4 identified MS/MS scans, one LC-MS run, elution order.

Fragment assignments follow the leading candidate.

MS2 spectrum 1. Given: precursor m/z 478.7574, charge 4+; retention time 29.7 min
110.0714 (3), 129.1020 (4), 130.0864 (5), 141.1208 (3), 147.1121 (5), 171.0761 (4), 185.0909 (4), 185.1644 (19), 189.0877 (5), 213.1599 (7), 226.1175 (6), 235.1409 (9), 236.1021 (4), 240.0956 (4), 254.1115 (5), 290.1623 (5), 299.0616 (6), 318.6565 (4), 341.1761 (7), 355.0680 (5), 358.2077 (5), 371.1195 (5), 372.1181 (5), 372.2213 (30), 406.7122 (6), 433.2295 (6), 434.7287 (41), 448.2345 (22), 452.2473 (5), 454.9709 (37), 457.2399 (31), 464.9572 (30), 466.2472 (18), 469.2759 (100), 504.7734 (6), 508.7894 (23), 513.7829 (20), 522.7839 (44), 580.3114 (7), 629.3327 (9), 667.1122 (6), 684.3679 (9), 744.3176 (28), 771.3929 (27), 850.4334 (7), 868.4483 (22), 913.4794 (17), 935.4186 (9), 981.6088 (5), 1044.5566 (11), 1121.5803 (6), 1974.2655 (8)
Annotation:
* 147.1121 = y1
* 372.2213 = y3
* 469.2759 = y4
* 235.1409 = y4²⁺
* 684.3679 = y6
* 771.3929 = y7
* 868.4483 = y8
* 434.7287 = y8²⁺
* 466.2472 = b8²⁺
* 1044.5566 = b9
* 522.7839 = b9²⁺
* 129.1020 = y1-H2O
* 130.0864 = y1-NH3
* 452.2473 = y4-NH3
* 580.3114 = y5-NH3
* 850.4334 = y8-H2O
* 406.7122 = b7-H2O²⁺
* 913.4794 = b8-H2O
* 457.2399 = b8-H2O²⁺
* 513.7829 = b9-H2O²⁺
* 171.0761 = int. TS-H2O
* 185.0909 = int. PS
* 189.0877 = int. TS
* 226.1175 = int. QP
Peptide call: KREDLTSTLPSSQPPQK
Chance of being right: 90%
Formula: C81H138N24O29; From protein: Forkhead box protein R1 (FOXR1, Q6PIV2); Species: Homo sapiens; Measured neutral mass: 1911.000 Da; Residues whose order the peaks leave open: K1-T8, S12-Q13, P15-Q16

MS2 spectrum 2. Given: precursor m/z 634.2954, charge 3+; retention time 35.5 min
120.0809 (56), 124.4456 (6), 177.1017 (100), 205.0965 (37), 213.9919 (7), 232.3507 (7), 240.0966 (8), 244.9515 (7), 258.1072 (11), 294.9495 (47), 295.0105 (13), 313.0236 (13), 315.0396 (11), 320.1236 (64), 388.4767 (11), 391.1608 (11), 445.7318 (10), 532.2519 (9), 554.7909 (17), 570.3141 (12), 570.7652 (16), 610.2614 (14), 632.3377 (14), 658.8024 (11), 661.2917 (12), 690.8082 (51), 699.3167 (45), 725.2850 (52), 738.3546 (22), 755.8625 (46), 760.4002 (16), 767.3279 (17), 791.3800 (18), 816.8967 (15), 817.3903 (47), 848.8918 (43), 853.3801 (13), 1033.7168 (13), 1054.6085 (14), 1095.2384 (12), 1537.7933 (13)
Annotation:
* 738.3546 = y7
* 853.3801 = y8
* 570.7652 = y11²⁺
* 699.3167 = y13²⁺
* 755.8625 = y14²⁺
* 791.3800 = y15²⁺
* 848.8918 = y16²⁺
* 205.0965 = b2
* 320.1236 = b3
* 391.1608 = b4
* 690.8082 = y13-NH3²⁺
* 816.8967 = y16-CH4SO²⁺
* 177.1017 = a2
* 240.0966 = int. QE-H2O
* 258.1072 = int. QE
* 120.0809 = Imm-F
Peptide call: GFDALQESSLDSGM(ox)SGRK
Chance of being right: 90%
Formula: C77H125N23O31S; From protein: E1A-binding protein p400 (EP400, Q96L91); Species: Homo sapiens; Measured neutral mass: 1899.864 Da; Residues whose order the peaks leave open: G1-F2, Q6-E7, S8-L10, S12-K18

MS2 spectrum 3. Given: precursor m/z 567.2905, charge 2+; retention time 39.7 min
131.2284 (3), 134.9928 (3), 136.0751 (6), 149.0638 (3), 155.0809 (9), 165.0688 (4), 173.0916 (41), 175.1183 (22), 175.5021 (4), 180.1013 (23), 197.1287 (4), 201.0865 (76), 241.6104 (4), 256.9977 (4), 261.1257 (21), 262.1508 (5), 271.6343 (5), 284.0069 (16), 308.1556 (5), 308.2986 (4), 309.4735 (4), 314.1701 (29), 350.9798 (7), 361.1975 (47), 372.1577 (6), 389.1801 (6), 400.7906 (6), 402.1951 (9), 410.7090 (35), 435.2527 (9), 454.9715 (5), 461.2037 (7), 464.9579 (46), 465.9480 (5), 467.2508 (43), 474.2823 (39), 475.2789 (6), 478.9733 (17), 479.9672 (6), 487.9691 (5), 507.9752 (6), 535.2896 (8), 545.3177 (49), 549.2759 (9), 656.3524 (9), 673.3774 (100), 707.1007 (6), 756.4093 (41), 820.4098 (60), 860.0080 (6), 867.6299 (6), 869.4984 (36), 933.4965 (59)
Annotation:
* 175.1183 = y1
* 361.1975 = y2
* 474.2823 = y3
* 545.3177 = y4
* 673.3774 = y5
* 820.4098 = y6
* 410.7090 = y6²⁺
* 933.4965 = y7
* 467.2508 = y7²⁺
* 201.0865 = b2
* 314.1701 = b3
* 461.2037 = b4
* 656.3524 = y5-NH3
* 756.4093 = y6-CH4SO
* 402.1951 = y6-NH3²⁺
* 869.4984 = y7-CH4SO
* 435.2527 = y7-CH4SO²⁺
* 173.0916 = a2
* 535.2896 = precursor-CH4SO²⁺
* 261.1257 = int. LM(ox)
Peptide call: AELM(ox)QALWR
Chance of being right: 99%
Formula: C50H80N14O14S; From protein: Transformation/transcription domain-associated protein (TRRAP, Q9Y4A5); Species: Homo sapiens; Measured neutral mass: 1132.566 Da; Residues whose order the peaks leave open: A1-E2

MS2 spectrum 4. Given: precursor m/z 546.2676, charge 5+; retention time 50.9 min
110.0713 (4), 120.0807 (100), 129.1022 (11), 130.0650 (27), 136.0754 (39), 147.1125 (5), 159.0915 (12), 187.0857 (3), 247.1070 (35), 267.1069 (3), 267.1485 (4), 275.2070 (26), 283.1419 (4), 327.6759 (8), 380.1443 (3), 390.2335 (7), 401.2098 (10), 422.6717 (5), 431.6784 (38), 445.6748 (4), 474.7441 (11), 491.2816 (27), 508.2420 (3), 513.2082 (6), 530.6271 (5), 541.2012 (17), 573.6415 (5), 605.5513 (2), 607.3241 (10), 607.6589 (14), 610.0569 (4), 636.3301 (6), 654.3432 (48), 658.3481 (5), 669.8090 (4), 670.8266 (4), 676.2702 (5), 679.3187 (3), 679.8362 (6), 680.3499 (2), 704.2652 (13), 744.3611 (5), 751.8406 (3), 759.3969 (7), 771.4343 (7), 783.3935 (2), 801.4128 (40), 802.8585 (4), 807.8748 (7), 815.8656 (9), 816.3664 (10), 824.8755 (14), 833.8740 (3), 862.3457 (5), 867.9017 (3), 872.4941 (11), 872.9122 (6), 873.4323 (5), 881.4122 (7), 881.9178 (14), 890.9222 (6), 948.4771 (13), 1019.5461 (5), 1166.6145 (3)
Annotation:
* 147.1125 = y1
* 275.2070 = y2
* 390.2335 = y3
* 491.2816 = y4
* 654.3432 = y5
* 327.6759 = y5²⁺
* 801.4128 = y6
* 401.2098 = y6²⁺
* 948.4771 = y7
* 474.7441 = y7²⁺
* 530.6271 = y13³⁺
* 573.6415 = y14³⁺
* 607.3241 = y15³⁺
* 833.8740 = b13²⁺
* 129.1022 = y1-H2O
* 636.3301 = y5-H2O
* 541.2012 = b4-H2O
* 704.2652 = b5-H2O
* 445.6748 = b6-H2O²⁺
* 824.8755 = b13-H2O²⁺
* 881.4122 = b14-H2O²⁺
* 267.1069 = int. EH
* 380.1443 = int. YTD
* 508.2420 = int. YTDK
* 110.0713 = Imm-H
* 120.0807 = Imm-F
* 136.0754 = Imm-Y
* 159.0915 = Imm-W
* 607.6589 = y15³⁺+i
* 881.9178 = b14-H2O²⁺+i
Peptide call: EYEHYWTELRGTTLFFYTDKK
Chance of being right: 99%
Formula: C129H179N29O37; From protein: Signal-transducing adaptor protein 1 (STAP1, Q9ULZ2); Species: Homo sapiens; Measured neutral mass: 2726.302 Da; Residues whose order the peaks leave open: E1-W6, L9-T13

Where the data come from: The sample was taken from Homo sapiens. Proteins were digested with trypsin. Precursor fragmentation: HCD.